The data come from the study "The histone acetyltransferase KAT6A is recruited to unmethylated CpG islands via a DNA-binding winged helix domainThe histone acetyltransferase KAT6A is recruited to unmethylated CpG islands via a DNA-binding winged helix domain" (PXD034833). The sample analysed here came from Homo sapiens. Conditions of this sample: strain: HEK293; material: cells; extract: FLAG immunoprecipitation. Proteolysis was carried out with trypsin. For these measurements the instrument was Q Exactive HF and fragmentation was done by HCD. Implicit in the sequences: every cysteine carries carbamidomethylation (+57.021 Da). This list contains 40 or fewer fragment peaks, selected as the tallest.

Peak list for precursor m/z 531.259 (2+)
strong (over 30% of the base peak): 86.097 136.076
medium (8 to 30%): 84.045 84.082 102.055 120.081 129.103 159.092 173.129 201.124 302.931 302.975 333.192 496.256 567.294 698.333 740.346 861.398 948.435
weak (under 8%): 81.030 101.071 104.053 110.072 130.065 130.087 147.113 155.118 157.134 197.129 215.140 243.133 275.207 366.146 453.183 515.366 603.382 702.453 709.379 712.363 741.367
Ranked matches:
1. LSYMAYWK (prob. 0.99)
Monoisotopic mass: 1060.5052 Da; Bond coverage: 7 of 7; Taxon: Homo sapiens; Neutral mass: 1060.503 Da; Stretches of unproven order: none
Peak annotations:
imm. K-NH3: 84.082
imm. L/I: 86.097
imm. M: 104.053
y(1)-H2O: 129.103
y(1)-NH3: 130.087
imm. Y: 136.076
y(1): 147.113
imm. W: 159.092
a(2): 173.129
b(2): 201.124
y(2): 333.192
internal YMA: 366.146
internal SYMA: 453.183
y(3): 496.256
y(4): 567.294
y(5): 698.333
y(6): 861.398
y(7): 948.435